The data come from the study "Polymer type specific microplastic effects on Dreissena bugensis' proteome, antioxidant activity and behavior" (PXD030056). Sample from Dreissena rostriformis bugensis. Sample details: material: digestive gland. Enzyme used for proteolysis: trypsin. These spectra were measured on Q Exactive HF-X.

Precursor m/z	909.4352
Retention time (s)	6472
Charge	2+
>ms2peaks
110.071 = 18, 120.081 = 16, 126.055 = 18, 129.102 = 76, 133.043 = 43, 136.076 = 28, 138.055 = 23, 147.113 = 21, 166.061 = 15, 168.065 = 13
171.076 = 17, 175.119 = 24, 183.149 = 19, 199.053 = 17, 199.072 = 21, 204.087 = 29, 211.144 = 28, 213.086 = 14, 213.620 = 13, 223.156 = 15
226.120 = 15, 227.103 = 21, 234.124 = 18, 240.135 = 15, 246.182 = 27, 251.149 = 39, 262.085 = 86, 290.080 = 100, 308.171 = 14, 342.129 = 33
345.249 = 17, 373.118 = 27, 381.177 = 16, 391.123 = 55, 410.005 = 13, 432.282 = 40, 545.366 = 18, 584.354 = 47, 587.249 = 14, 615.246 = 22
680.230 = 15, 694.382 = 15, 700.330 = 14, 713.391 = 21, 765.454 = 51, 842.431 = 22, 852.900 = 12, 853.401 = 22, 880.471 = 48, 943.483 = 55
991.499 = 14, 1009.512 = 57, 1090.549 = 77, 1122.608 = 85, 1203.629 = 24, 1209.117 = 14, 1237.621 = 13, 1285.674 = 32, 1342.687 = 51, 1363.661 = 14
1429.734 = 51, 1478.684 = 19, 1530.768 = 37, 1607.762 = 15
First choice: LPEDC[Carbamidomethyl]LFTEEPQIAR, probability 0.99
Mods: carbamidomethylation on C5; Chemical formula: C79H124N20O27S; Share of listed intensity explained: 28%; Backbone bonds with an ion: 11 of 14; Order taken from the database: P11-A14
Peak identities: 175.119 (y1); 584.354 (y5); 713.391 (y6); 842.431 (y7); 943.483 (y8); 1090.549 (y9); 1203.629 (y10); 1363.661 (y11); 1478.684 (y12); 1607.762 (y13); 852.900 (y14^2+); 211.144 (b2); 615.246 (b5); 183.149 (a2); 587.249 (a5); 342.129 (internal-PED); 120.081 (F immonium); 133.043 (C(cam) immonium); 853.401 (y14^2+ isotope)